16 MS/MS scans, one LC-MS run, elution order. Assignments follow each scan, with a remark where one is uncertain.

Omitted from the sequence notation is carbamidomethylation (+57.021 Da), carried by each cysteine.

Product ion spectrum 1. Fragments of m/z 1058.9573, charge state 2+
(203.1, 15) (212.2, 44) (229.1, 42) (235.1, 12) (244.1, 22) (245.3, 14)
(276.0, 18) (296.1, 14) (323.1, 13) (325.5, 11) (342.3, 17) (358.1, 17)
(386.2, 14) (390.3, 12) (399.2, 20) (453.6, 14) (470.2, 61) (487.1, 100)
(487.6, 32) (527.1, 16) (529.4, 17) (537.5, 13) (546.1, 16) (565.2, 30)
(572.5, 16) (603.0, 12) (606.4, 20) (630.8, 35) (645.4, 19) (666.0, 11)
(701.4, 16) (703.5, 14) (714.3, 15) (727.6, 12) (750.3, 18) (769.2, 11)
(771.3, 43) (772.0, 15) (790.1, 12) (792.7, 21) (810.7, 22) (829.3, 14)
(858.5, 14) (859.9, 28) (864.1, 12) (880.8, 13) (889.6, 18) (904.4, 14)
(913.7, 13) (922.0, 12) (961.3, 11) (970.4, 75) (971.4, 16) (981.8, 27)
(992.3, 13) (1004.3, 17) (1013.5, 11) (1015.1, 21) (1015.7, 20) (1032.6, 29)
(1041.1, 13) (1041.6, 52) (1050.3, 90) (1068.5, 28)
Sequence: NNLGAEAPHQN(deam)GECHPNEK, 0.95
Fragment matches:
b2 229.1
y2 276.0
b3 342.3
b4 399.2
b5 470.2
y4 487.1
b8-NH3 750.3
y15++ 859.9
b9 904.4
y8 970.4
y8 iso1 971.4
parent-H2O++ 1050.3

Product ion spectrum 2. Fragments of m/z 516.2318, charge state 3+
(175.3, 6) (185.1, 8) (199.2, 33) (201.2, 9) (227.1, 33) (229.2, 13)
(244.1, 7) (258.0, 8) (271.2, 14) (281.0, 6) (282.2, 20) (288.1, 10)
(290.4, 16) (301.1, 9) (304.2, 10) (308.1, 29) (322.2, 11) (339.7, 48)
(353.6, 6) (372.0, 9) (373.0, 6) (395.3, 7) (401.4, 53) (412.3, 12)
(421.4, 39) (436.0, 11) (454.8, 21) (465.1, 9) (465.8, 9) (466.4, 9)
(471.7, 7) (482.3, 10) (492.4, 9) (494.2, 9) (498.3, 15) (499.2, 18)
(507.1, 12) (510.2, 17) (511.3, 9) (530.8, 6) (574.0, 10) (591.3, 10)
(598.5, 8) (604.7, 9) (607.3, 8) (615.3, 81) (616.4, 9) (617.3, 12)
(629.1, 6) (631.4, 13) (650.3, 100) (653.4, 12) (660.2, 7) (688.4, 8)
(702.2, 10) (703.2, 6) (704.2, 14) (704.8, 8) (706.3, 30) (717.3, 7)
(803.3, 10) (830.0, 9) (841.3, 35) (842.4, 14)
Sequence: DPCHPVPEPCNPK, 0.75 or anything else, 0.25
Fragment matches:
a2 185.1
y2 244.1
b5++ 304.2
b6++ 353.6
y7++ 421.4
b4 510.2
b5 607.3
y5 615.3
y5 iso1 616.4
b6-H2O 688.4
b6 706.3
b7 803.3
y7 841.3
y7 iso1 842.4

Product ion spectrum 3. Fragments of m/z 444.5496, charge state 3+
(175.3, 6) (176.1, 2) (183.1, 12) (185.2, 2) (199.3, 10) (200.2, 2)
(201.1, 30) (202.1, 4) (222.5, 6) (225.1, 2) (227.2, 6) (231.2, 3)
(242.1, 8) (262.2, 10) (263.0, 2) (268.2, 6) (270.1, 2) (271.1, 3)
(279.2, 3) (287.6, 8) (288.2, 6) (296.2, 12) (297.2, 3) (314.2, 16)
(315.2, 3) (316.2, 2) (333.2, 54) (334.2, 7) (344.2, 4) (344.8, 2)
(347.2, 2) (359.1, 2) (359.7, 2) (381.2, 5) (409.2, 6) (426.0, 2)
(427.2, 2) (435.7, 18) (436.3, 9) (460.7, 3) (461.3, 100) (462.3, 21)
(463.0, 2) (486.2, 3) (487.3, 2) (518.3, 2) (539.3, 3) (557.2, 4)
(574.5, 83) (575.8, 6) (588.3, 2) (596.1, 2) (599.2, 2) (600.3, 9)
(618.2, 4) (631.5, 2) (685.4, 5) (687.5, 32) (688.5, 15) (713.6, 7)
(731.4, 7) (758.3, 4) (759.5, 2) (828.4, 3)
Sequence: ESVVSAADYFSR isolated at M+1, 0.45 or anything else, 0.55
Fragment matches:
y1 175.3
b2-H2O 199.3
y2 262.2
y3 409.2
y5 687.5
y5 iso1 688.5
y6 758.3

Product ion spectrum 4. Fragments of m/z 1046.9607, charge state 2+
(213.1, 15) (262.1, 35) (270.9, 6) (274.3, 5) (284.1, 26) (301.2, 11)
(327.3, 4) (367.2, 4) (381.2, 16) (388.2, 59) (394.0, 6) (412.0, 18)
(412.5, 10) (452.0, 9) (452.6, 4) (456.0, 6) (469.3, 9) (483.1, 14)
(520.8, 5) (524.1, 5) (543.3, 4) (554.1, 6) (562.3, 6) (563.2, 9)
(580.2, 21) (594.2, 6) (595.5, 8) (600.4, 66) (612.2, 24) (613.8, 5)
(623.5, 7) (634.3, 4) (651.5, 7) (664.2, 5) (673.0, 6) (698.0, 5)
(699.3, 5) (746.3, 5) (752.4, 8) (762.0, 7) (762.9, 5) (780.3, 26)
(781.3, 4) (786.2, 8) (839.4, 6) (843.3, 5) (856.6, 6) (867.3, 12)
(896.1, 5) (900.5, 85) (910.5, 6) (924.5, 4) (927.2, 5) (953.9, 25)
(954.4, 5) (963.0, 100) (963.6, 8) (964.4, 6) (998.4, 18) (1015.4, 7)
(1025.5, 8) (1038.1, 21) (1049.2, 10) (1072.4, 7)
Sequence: PAPDAQAESGPGDGGGEPDGGVR, 0.99
Fragment matches:
y2 274.3
b4 381.2
y4 388.2
b5 452.0
b6-H2O 562.3
b6-NH3 563.2
b6 580.2
y6 600.4
y14++ 613.8
b7-NH3 634.3
a8 752.4
b8 780.3
b8 iso1 781.3
y8 786.2
a9 839.4
y9 843.3
b9 867.3
y10 900.5
b10 924.5
y21-H2O++ 953.9
y21++ 963.0
y11-NH3 or y22++ 998.4
y11 1015.4
parent-H2O++ 1038.1
y12 1072.4

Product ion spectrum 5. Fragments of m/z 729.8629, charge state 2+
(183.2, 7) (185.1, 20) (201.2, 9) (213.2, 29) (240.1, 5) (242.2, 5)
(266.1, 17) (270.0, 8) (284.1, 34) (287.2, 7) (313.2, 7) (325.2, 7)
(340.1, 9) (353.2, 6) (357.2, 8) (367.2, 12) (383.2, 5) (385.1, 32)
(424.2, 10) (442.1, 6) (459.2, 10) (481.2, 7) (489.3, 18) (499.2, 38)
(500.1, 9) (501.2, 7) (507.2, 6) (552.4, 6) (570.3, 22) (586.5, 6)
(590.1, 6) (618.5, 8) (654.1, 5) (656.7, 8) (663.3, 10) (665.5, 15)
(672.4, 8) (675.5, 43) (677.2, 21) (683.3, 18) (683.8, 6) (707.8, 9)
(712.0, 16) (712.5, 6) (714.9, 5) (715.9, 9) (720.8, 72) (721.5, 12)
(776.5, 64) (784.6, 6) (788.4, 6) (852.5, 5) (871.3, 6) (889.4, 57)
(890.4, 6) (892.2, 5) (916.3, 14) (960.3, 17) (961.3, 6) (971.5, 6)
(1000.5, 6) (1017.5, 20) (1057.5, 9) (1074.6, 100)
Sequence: ADGGTSVQAEASLPR, 0.95
Fragment matches:
y3-H2O 367.2
y3 385.1
b6 489.3
b7-H2O 570.3
y6 672.4
parent-H2O++ 720.8
b10 916.3
y10 1057.5
b12 1074.6

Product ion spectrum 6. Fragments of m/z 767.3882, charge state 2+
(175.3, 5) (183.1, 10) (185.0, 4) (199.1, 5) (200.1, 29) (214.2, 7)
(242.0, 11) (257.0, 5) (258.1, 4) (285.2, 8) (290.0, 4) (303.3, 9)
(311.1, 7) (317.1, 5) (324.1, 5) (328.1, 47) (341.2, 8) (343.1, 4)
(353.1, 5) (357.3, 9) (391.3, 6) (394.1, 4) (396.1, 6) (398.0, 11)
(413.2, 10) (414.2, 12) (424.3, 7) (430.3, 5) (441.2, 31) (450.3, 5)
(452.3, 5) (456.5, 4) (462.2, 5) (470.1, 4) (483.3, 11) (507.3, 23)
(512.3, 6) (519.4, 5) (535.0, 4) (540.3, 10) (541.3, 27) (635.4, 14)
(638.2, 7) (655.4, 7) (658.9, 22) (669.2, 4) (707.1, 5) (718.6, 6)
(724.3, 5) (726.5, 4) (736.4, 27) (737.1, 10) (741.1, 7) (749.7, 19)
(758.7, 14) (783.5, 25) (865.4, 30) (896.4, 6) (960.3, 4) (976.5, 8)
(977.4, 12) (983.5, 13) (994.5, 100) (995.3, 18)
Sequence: AQQLVEETQGFQR, 0.99
Fragment matches:
y1 175.3
b2-NH3 183.1
b2 200.1
y2-H2O 285.2
y2 303.3
b3-NH3 311.1
b3 328.1
a4 413.2
b4 441.2
y3 450.3
y4 507.3
a5 512.3
b5 540.3
y5 635.4
y11-H2O++ 658.9
y6 736.4
parent-H2O++ 758.7
y7 865.4
y8-H2O 976.5
y8-NH3 977.4
y8 994.5
y8 iso1 995.3

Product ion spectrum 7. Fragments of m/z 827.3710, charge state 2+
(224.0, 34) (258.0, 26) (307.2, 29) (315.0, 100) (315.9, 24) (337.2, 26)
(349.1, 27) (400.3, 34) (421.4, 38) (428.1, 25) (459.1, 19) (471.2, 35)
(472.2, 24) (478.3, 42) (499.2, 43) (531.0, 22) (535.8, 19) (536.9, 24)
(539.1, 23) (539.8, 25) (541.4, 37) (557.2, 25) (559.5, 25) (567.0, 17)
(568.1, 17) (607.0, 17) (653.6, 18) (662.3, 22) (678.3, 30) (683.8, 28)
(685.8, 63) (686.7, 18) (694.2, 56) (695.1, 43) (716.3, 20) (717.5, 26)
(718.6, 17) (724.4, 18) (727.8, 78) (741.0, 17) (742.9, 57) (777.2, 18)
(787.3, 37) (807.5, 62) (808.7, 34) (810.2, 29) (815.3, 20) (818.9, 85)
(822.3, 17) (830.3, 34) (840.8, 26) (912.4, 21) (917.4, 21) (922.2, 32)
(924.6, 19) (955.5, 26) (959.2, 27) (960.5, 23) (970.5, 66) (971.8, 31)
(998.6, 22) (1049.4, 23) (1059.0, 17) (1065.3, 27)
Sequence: GPCLAGQYLSEGNCK, 0.99
Fragment matches:
y2 307.2
b3 315.0
y3 421.4
b4 428.1
y4 478.3
b5 499.2
y6 694.2
y7 807.5
parent-H2O++ 818.9
b9 960.5
y8 970.5

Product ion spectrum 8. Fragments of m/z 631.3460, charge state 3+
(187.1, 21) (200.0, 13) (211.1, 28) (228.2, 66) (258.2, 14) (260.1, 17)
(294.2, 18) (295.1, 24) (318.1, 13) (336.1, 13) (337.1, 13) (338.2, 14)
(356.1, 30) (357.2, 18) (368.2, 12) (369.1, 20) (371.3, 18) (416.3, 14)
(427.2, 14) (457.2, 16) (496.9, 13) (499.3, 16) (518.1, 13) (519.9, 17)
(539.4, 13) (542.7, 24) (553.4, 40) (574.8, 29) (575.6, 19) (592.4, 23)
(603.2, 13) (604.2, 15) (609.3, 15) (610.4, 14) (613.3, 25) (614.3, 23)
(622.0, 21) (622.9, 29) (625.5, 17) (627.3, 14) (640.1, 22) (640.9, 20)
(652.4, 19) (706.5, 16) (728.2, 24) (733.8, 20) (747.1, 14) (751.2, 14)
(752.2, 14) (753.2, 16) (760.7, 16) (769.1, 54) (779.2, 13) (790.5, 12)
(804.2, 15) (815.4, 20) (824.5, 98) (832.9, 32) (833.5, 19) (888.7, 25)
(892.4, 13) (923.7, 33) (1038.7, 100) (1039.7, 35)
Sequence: VQQAGELQN(deam)GTLVHGVLK, 0.98
Fragment matches:
b2-NH3 211.1
b2 228.2
y2 260.1
b3-H2O 338.2
b3 356.1
y4 416.3
b4 427.2
y10++ 519.9
y5 553.4
b6 613.3
parent-H2O+++ 625.5
y6 652.4
y14++ 733.8
y15++ 769.1
y16++ 832.9
y9 923.7
y10 1038.7
y10 iso1 1039.7

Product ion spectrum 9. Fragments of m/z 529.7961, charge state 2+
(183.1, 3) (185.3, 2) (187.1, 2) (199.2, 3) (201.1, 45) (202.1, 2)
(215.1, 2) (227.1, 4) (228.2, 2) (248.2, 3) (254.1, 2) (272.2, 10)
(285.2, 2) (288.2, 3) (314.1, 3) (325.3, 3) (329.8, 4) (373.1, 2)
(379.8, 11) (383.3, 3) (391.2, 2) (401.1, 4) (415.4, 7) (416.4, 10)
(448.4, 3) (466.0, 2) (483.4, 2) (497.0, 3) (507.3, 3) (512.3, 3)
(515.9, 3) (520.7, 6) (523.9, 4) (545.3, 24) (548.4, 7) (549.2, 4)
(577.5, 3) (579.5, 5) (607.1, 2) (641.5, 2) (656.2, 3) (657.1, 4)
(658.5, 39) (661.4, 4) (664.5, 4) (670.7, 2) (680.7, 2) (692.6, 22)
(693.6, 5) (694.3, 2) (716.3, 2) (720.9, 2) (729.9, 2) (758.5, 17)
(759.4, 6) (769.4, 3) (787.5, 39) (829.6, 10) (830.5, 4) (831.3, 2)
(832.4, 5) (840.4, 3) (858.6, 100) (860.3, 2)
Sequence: SLAELEQLR, 0.99
Fragment matches:
b2-H2O 183.1
b2 201.1
b3-H2O 254.1
b3 272.2
y2 288.2
b4-H2O 383.3
b4 401.1
y3 416.4
y4 545.3
y5 658.5
y6-H2O 769.4
y6 787.5
y7 858.6

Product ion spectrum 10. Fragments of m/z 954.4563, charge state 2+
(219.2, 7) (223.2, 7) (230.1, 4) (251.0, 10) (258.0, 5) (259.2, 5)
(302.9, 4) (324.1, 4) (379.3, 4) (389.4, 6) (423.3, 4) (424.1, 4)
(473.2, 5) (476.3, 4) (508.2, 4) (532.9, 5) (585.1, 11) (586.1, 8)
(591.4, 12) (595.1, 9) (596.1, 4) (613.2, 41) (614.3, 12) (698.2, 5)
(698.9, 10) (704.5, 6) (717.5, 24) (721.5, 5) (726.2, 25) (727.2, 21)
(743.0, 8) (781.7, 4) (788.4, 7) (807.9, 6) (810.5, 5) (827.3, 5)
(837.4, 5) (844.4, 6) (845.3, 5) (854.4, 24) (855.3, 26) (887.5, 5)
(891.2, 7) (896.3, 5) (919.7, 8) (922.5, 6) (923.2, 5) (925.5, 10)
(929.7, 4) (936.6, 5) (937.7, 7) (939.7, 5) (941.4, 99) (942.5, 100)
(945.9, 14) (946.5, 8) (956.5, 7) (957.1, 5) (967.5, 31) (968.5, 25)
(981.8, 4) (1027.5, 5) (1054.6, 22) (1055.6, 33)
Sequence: SMAGEHIQLPGGSFGYTR, 0.90
Fragment matches:
b2 219.2
b5 476.3
a6 585.1
b6-H2O 595.1
b6-H2O iso1 596.1
b6 613.2
b6 iso1 614.3
b7 726.2
b8-NH3 837.4
y8 844.4
b8 854.4
y9 941.4
b9 967.5
y10 1054.6

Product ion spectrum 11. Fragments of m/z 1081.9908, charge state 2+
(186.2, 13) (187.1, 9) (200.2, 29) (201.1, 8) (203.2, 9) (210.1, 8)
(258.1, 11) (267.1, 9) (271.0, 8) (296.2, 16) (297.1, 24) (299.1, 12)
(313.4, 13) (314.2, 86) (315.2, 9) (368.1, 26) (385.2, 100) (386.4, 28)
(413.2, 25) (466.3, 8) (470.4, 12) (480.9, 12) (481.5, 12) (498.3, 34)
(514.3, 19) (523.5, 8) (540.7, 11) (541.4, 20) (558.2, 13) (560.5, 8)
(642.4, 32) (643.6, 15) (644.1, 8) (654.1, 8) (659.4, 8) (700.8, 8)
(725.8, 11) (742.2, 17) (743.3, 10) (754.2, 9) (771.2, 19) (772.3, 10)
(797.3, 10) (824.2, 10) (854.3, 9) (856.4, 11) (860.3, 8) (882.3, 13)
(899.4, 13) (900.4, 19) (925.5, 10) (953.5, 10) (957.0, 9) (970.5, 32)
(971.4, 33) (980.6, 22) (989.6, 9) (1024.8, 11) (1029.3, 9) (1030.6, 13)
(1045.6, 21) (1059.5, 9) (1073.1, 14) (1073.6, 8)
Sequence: NAQAIEDMVGYAQETQHEK isolated at M+1, 0.45 or NAQAIEDMVGYAQ(deam)ETQHEK, 0.35 or anything else, 0.20
Either deamidation, or the instrument picked a heavier isotope.
Fragment matches, assuming the first:
b2 186.2
b3-H2O 296.2
b3-NH3 297.1
b3 314.2
b4 385.2
y3 413.2
a5 470.4
b5 498.3
y4 541.4
y5 642.4
y5 iso1 643.6
b8-NH3 856.4
y7 899.4
y8 970.5

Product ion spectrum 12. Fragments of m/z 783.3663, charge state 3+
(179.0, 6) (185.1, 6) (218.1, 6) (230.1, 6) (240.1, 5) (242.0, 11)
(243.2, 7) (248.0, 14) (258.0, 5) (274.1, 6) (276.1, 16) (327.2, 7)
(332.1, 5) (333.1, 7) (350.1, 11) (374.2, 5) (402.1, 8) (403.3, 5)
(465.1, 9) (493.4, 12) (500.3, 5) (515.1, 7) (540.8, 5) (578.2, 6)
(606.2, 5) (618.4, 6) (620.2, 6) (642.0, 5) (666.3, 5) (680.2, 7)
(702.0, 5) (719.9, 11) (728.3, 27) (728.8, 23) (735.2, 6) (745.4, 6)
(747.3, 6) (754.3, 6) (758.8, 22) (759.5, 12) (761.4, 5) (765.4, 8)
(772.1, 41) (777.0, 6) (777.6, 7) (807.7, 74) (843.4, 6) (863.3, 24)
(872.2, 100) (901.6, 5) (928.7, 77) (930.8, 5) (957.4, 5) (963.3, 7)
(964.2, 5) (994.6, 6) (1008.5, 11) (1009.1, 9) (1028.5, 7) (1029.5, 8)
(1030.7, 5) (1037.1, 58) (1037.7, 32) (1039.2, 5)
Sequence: N(deam)CGCLEASPSLEQLREENLK, 0.99
Fragment matches:
a2 248.0
b2 276.1
b3 333.1
y3 374.2
a4 465.1
b4 493.4
b5 606.2
y12++ 728.3
b6 735.2
y13++ 772.1
y14++ 807.7
y15++ 872.2
y7 901.6
y16++ 928.7
y17++ 1008.5
y8 1029.5
y18++ 1037.1

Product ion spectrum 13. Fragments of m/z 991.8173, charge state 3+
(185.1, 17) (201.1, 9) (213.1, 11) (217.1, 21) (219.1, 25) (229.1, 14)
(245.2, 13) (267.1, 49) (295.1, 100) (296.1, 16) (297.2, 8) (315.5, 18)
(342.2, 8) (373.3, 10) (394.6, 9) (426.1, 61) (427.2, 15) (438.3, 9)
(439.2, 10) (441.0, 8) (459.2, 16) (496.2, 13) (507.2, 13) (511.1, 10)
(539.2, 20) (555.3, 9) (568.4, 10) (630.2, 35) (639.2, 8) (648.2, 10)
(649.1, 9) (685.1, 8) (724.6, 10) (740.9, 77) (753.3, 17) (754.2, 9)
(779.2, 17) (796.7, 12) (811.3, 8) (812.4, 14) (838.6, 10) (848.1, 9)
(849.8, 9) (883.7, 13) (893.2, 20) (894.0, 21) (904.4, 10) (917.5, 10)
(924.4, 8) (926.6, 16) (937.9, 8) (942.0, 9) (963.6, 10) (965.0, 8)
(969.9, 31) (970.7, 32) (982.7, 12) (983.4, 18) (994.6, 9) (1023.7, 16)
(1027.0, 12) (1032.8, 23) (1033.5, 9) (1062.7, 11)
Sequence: YMMIVDPAISSAGPAGSYRPYDEGLRR isolated at M+1, 0.85 or anything else, 0.15
Fragment matches:
a2 267.1
b2 295.1
y6++ 373.3
b3 426.1
b4 539.2
y5 630.2
y21+++ 740.9
b6 753.3
b6 iso1 754.2
y17++ 926.6
y18++ 969.9

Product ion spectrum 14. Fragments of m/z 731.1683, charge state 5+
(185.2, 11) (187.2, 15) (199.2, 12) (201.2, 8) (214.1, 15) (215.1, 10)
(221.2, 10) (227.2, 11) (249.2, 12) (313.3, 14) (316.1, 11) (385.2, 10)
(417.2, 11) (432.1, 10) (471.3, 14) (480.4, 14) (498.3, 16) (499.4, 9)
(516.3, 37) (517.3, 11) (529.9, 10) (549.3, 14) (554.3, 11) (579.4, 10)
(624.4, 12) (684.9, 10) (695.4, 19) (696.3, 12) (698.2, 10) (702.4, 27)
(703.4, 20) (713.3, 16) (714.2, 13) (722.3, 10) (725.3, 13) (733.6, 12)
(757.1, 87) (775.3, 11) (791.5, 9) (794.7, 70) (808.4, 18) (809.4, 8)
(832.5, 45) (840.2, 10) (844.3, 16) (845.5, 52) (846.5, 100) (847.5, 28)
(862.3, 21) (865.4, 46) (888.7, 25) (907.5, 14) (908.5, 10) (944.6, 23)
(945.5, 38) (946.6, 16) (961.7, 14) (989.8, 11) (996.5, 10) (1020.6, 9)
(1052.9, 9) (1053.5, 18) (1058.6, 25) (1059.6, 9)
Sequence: YPSSNPESPVVILYSEIGHEEFSNIHHQLISK isolated at M+1, 0.75 or YPSSNPESPVVILYSEIGHEEFSN(deam)IHHQLISK, 0.10 or anything else, 0.15
Either deamidation, or the instrument picked a heavier isotope.
Fragment matches, assuming the first:
b4-H2O 417.2
b5 549.3
y6 725.3
y19+++ or b7-H2O 757.1
b7 775.3
y13++ 791.5
y20+++ 794.7
y21+++ 832.5
b8-H2O or y7-H2O 844.3
b8 or y7 862.3
y22+++ 865.4
y18++ 1052.9

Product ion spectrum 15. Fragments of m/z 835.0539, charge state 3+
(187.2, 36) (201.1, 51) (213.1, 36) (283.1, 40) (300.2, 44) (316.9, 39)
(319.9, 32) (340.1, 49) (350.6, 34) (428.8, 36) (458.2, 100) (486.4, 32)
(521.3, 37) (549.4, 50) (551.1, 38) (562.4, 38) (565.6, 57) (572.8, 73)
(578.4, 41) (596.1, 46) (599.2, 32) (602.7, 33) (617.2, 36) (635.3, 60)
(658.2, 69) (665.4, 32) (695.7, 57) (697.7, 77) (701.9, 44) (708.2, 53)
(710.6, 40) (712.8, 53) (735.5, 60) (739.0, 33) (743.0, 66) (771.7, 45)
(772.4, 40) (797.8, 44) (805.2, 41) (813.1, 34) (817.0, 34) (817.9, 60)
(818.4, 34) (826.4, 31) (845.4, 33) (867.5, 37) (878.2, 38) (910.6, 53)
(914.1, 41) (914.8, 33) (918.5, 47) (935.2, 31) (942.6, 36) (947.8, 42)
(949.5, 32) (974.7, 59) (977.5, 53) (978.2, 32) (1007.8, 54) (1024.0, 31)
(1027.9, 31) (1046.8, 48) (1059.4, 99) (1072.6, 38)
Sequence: unidentified

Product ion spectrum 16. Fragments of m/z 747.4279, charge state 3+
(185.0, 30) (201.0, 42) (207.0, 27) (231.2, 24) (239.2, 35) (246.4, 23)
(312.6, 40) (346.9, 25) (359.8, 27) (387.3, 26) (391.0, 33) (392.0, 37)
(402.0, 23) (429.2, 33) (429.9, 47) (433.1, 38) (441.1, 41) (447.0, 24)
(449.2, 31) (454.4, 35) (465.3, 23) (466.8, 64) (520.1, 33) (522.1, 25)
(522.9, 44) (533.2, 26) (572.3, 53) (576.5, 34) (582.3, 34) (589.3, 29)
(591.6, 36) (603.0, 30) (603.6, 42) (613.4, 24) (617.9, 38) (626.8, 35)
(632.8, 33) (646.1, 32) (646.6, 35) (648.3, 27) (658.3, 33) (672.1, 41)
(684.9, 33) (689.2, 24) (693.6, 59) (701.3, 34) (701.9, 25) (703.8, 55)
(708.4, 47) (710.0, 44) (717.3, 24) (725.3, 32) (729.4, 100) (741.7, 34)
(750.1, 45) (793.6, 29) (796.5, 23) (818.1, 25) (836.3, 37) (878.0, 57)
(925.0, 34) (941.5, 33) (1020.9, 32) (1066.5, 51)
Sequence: unidentified

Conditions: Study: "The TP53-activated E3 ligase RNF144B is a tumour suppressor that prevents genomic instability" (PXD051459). The sample derives from Mus musculus. Conditions of this sample: material: oncogene-expressing (E1A, HRas G12V) mouse embryonic fibroblasts; genotype: control shRNA (Renilla); medium: DMEM with 10% FBS. Proteins were subjected to digestion with trypsin. The instrument was Orbitrap Eclipse, and the fragmentation method was HCD. Low-resolution MS/MS; allow 0.5 m/z on fragment masses.